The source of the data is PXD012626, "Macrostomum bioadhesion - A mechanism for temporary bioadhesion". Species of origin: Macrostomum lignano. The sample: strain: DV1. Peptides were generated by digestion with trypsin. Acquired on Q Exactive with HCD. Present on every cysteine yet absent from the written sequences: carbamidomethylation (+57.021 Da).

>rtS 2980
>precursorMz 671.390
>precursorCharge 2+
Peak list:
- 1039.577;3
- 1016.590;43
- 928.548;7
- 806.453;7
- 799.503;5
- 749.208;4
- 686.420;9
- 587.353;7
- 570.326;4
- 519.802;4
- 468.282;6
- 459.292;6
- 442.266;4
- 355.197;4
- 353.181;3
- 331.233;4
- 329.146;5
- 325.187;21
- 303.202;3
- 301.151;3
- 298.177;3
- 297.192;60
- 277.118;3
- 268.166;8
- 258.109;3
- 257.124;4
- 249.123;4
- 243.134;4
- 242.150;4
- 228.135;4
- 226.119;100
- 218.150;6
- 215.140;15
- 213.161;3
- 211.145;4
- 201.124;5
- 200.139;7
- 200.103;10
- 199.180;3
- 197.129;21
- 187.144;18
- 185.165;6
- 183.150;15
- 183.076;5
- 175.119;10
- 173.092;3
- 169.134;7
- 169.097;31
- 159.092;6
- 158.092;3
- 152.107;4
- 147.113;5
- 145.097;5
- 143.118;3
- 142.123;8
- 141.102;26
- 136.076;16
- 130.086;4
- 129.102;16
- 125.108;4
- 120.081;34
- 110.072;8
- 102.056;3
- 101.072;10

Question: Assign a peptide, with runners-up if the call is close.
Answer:
- LTAQELVQQLAK: almost certain

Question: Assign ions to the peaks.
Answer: 147.113 (y1+), 218.150 (y2+), 331.233 (y3+), 459.292 (y4+), 587.353 (y5+), 686.420 (y6+), 799.503 (y7+), 928.548 (y8+), 215.140 (b2+), 129.102 (y1-H2O+), 130.086 (y1-NH3+), 200.139 (y2-H2O+), 201.124 (y2-NH3+), 442.266 (y4-NH3+), 570.326 (y5-NH3+), 1039.577 (y9-NH3+), 519.802 (y9-H2O++), 197.129 (b2-H2O+), 268.166 (b3-H2O+), 187.144 (a2+), 301.151 (int TAQ), 329.146 (int AQE), 101.072 (immonium Q), 102.056 (immonium E)

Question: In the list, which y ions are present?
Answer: y1, y2, y3, y4, y5, y6, y7 and y8.

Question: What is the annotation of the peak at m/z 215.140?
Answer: Identity of m/z 215.140: b2+ - the first 2 residues (LT), charge 1+.

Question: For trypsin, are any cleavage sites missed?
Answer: Zero.

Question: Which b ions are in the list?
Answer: b2.